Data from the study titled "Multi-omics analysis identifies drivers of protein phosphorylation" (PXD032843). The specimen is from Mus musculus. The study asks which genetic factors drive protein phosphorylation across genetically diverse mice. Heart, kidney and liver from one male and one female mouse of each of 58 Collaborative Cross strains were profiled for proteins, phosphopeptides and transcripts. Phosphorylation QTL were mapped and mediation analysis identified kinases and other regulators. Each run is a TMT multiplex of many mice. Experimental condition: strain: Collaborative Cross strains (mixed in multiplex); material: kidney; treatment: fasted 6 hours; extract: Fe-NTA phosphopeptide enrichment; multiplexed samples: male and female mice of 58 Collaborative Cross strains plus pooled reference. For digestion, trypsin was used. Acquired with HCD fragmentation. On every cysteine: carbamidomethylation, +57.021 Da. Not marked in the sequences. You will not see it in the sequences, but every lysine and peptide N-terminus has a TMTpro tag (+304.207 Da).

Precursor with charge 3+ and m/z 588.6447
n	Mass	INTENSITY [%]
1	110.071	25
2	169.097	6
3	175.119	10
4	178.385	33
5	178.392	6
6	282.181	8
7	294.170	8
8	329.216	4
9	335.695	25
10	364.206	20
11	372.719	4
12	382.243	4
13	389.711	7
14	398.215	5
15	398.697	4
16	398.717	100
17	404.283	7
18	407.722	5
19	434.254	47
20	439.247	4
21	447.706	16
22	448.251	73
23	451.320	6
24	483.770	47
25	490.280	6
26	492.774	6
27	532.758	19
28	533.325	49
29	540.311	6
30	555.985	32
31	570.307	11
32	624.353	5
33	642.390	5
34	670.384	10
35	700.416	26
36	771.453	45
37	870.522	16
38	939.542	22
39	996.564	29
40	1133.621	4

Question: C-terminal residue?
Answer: That is arginine (R).

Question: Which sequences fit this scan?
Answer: VEHGS(ph)VALPAIMR
Confidence: firm, 99%

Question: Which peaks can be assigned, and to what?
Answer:
* 175.119 = y1
* 490.280 = y4
* 294.170 = y5(2+)
* 700.416 = y6
* 771.453 = y7
* 870.522 = y8
* 404.283 = b1
* 533.325 = b2
* 670.384 = b3
* 335.695 = b3(2+)
* 364.206 = b4(2+)
* 447.706 = b5(2+)
* 532.758 = b7(2+)
* 570.307 = y5-NH3
* 939.542 = y9-H3PO4
* 996.564 = y10-H3PO4
* 1133.621 = y11-H3PO4
* 398.717 = b5-H3PO4(2+)
* 448.251 = b6-H3PO4(2+)
* 483.770 = b7-H3PO4(2+)
* 540.311 = b8-H3PO4(2+)
* 624.353 = b10-H3PO4(2+)
* 642.390 = a3
* 555.985 = p-H3PO4(3+)
* 169.097 = int PA
* 282.181 = int ALP
* 110.071 = imm. H

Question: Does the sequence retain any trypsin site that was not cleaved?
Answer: Missed sites: 0.

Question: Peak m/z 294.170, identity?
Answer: m/z 294.170 is due to y5(2+), that is, the last 5 residues (PAIMR), charge 2+.

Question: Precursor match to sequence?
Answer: Error in ppm: -0.2 (calculated m/z 588.6448).

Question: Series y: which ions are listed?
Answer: y1, y4, y5, y6, y7 and y8.